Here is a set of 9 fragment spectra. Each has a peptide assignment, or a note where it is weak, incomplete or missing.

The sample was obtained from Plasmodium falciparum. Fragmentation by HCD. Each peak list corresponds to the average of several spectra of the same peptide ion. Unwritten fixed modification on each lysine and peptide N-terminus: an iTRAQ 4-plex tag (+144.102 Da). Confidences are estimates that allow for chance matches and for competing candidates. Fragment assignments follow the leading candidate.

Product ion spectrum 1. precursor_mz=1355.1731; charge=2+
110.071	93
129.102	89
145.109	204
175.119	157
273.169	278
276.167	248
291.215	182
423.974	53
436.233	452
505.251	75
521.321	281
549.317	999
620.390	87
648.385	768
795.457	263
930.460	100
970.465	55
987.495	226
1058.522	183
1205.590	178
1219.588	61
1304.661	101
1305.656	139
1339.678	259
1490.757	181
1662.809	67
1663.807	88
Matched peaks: 110.071 [H immonium], 145.109 [tag ion], 175.119 [y1], 273.169 [b1], 276.167 [y2], 436.233 [b2], 521.321 [a3], 549.317 [b3], 620.390 [a4], 648.385 [b4], 795.457 [b5], 930.460 [y9], 970.465 [y10-NH3], 987.495 [y10], 1058.522 [y11], 1205.590 [y12], 1219.588 [b9], 1304.661 [y13], 1305.656 [y13 iso1], 1490.757 [y15], 1662.809 [y17], 1663.807 [y17 iso1]
First choice: QYLVFHDGDSVVFAGPAGNSVETR (99%)
Modifications: only the fixed ones; Calculated monoisotopic mass: 2708.3316 Da

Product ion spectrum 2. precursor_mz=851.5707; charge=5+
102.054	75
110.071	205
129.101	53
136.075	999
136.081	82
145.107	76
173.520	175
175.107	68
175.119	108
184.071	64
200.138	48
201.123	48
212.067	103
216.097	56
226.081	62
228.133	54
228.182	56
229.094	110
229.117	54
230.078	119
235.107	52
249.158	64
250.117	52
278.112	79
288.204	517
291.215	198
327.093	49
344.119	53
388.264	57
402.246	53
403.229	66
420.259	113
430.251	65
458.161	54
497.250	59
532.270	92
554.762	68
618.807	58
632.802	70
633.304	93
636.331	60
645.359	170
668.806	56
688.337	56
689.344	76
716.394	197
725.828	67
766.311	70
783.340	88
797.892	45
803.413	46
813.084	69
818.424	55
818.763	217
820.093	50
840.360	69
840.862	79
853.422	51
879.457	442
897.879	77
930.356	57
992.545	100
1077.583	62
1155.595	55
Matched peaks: 102.054 [E immonium], 110.071 [H immonium], 136.075 [Y immonium], 145.107 [tag ion], 175.119 [y1], 201.123 [int DI-CO], 229.094 [int NN], 229.117 [int DI], 230.078 [int ND], 235.107 [int YA], 250.117 [int NY-CO], 278.112 [int NY], 288.204 [y2], 344.119 [int NND], 403.229 [y3], 430.251 [b2], 458.161 [int NNDN], 497.250 [b7++], 532.270 [y4], 554.762 [b8++], 645.359 [y5], 668.806 [b10++], 716.394 [y6], 725.828 [b11++], 783.340 [b12++], 840.360 [b13++], 840.862 [b13++ iso1], 879.457 [b6], 992.545 [y8], 1155.595 [y9]
First choice: REPTHNNDNNNDNNNNDNNNDNNYNYIYAIEDIR (90%)
Modifications: only the fixed ones; Calculated monoisotopic mass: 4252.8173 Da

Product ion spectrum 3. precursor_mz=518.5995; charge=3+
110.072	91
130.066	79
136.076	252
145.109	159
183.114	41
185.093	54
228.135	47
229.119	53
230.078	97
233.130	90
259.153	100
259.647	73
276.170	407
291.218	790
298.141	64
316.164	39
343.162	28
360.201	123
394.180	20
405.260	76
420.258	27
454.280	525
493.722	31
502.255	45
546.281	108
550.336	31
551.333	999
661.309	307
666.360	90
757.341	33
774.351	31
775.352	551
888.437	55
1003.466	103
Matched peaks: 136.076 [Y immonium], 145.109 [tag ion], 228.135 [int NL], 229.119 [int LD], 230.078 [int DN], 259.153 [b1], 276.170 [y3++], 291.218 [y1], 343.162 [int DNL], 360.201 [b2], 454.280 [y2], 546.281 [b3], 551.333 [y3], 661.309 [b4], 666.360 [y4], 757.341 [b5-H2O], 775.352 [b5], 888.437 [b6], 1003.466 [b7]
First choice: NTWDNLDPYK (99%)
Modifications: only the fixed ones; Calculated monoisotopic mass: 1552.7765 Da

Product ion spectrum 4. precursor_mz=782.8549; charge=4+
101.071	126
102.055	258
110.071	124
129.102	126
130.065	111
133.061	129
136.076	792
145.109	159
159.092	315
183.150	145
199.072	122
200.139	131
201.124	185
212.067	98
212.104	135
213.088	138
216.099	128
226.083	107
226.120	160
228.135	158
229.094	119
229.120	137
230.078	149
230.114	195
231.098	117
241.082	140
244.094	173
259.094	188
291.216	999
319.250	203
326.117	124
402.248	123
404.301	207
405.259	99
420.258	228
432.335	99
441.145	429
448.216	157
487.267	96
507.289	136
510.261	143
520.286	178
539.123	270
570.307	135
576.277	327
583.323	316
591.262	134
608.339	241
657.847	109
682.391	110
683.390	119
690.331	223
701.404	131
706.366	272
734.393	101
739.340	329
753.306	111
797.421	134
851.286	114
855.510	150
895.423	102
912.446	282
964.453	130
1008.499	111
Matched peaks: 101.071 [Q immonium], 102.055 [E immonium], 136.076 [Y immonium], 145.109 [tag ion], 159.092 [W immonium], 291.216 [y1], 448.216 [b3], 510.261 [int PPISD], 520.286 [y3], 576.277 [b4], 657.847 [y10++], 706.366 [y4], 739.340 [b5], 964.453 [b7]
First choice: SSEQYPQPNLS[Phospho]DEDPPISDVWNDK (75%) / SSEQYPQPNLSDEDPPIS[Phospho]DVWNDK (10%)
Positional isomers that this scan does not fully resolve.

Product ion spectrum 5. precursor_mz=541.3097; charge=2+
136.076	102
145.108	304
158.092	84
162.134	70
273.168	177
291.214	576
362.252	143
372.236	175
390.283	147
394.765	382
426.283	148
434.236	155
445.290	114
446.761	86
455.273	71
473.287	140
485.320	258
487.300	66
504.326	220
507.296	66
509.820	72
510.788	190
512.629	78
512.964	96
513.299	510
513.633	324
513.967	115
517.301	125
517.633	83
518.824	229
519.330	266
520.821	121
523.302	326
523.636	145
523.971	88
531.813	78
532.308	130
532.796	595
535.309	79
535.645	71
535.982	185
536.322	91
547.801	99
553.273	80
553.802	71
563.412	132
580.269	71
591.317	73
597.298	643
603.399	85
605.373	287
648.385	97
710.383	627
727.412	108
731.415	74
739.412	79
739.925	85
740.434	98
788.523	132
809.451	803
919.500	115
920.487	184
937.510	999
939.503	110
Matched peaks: 136.076 [Y immonium], 145.108 [tag ion], 158.092 [y1-NH3], 273.168 [b1], 372.236 [b2], 434.236 [y4], 485.320 [b3], 532.308 [precursor-H2O++], 532.796 [precursor-NH3++], 580.269 [y5-NH3], 597.298 [y5], 648.385 [b4], 710.383 [y6], 731.415 [b5-H2O], 809.451 [y7]
First choice: QVIYTTGR (99%)
Modifications: only the fixed ones; Calculated monoisotopic mass: 1080.6049 Da

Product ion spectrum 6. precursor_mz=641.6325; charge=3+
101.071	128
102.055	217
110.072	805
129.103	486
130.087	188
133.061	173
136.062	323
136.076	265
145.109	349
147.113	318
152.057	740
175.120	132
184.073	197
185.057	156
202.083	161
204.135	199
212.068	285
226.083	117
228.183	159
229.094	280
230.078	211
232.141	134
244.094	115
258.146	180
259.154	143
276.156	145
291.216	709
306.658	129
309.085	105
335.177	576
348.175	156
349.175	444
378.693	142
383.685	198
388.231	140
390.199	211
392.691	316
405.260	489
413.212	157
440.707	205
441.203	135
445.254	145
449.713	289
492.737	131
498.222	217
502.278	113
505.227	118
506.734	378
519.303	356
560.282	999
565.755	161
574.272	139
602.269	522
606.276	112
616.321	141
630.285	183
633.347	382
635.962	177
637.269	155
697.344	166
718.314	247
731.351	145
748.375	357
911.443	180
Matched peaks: 110.072 [H immonium], 136.076 [Y immonium], 145.109 [tag ion], 184.073 [int SN-H2O], 202.083 [int SN], 229.094 [int NN], 230.078 [int ND], 232.141 [b1], 291.216 [y1], 349.175 [b5++], 383.685 [b6-H2O++], 388.231 [y2-NH3], 392.691 [b6++], 405.260 [y2], 440.707 [b7-H2O++], 441.203 [b7-NH3++], 445.254 [b3], 449.713 [b7++], 498.222 [b8-NH3++], 502.278 [y3-NH3], 506.734 [b8++], 519.303 [y3], 560.282 [b4], 616.321 [y4-NH3], 633.347 [y4], 635.962 [precursor-NH3+++], 637.269 [b10-NH3++], 697.344 [b5], 731.351 [y5-NH3], 748.375 [y5], 911.443 [y6]
First choice: SVNDHSNNYDNNNK (99%)
Modifications: only the fixed ones; Calculated monoisotopic mass: 1921.8758 Da

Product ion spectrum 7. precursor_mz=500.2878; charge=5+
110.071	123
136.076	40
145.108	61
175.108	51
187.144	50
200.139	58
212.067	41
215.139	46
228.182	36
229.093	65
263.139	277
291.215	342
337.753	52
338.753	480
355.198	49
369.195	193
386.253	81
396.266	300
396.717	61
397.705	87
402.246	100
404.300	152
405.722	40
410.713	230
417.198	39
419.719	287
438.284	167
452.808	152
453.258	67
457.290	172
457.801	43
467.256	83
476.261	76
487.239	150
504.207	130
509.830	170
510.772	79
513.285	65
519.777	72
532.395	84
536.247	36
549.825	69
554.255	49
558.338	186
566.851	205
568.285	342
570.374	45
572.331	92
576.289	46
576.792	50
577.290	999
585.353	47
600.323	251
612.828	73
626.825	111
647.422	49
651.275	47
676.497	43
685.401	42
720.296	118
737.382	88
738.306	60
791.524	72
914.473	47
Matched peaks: 110.071 [H immonium], 145.108 [tag ion], 187.144 [int TL-CO], 215.139 [int TL], 229.093 [int NN], 291.215 [y1], 338.753 [y3++], 369.195 [b5++], 396.266 [y4++], 404.300 [y2], 410.713 [b6-H2O++], 417.198 [int TLSD], 419.719 [b6++], 452.808 [y5++], 467.256 [b7-H2O++], 476.261 [b7++], 487.239 [b3], 509.830 [y6++], 510.772 [b8-H2O++], 519.777 [b8++], 558.338 [y7-NH3++], 566.851 [y7++], 568.285 [b9-H2O++], 572.331 [a4], 577.290 [b9++], 600.323 [b4], 626.825 [b10++], 676.497 [y3], 737.382 [b5], 791.524 [y4]
First choice: NNNIHTLSDVLNNIDKIK (99%)
Modifications: only the fixed ones; Calculated monoisotopic mass: 2496.4026 Da

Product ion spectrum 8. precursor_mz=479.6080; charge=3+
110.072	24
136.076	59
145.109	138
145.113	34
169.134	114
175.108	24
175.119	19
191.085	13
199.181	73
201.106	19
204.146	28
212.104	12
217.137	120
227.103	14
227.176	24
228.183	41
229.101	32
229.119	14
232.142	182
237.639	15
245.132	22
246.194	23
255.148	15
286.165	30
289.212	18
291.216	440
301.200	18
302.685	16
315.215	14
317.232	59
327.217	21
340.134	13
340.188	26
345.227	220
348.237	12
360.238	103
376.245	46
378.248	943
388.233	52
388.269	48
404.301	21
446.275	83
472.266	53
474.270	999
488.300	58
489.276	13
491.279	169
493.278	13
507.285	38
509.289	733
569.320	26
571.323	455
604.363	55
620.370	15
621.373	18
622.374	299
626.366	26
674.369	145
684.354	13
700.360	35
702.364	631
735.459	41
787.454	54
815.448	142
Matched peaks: 145.109 [tag ion], 199.181 [int II-CO], 201.106 [int PM-CO], 204.146 [a1], 217.137 [int MI-CO], 227.103 [int EP], 227.176 [int II], 229.101 [int PM], 232.142 [b1], 245.132 [int MI], 255.148 [y3++], 291.216 [y1], 302.685 [y4-H2O++], 317.232 [a2], 327.217 [b2-H2O], 340.188 [int IEP], 345.227 [b2], 360.238 [y2-H2O], 378.248 [y2], 446.275 [a3], 474.270 [b3], 491.279 [y3-H2O], 509.289 [y3], 571.323 [b4], 604.363 [y4-H2O], 622.374 [y4], 674.369 [a5], 684.354 [b5-H2O], 702.364 [b5], 735.459 [y5], 787.454 [a6], 815.448 [b6]
First choice: SIEPMIIMSK (99%)
Modifications: only the fixed ones; Calculated monoisotopic mass: 1435.8022 Da

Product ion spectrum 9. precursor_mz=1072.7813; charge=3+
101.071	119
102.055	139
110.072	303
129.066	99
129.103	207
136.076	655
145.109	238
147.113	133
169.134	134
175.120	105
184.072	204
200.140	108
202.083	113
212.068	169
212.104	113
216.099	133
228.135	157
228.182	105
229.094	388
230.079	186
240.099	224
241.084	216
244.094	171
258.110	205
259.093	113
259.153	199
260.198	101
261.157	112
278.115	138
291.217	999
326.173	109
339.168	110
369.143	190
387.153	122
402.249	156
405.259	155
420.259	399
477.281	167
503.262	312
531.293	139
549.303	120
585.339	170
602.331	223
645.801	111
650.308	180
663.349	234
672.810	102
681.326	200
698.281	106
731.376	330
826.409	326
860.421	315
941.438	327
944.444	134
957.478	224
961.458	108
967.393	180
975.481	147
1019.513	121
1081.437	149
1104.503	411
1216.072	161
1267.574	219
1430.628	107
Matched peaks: 102.055 [E immonium], 136.076 [Y immonium], 145.109 [tag ion], 259.153 [b1], 291.217 [y1], 402.249 [y2-H2O], 420.259 [y2], 531.293 [y3-H2O], 549.303 [y3], 650.308 [b4], 663.349 [y4], 826.409 [y5], 941.438 [y6], 1104.503 [y7], 1267.574 [y8], 1430.628 [y9]
First choice: NYNNSNDNYNSNNNYYYDYNEEK (99%)
Modifications: only the fixed ones; Calculated monoisotopic mass: 3215.3220 Da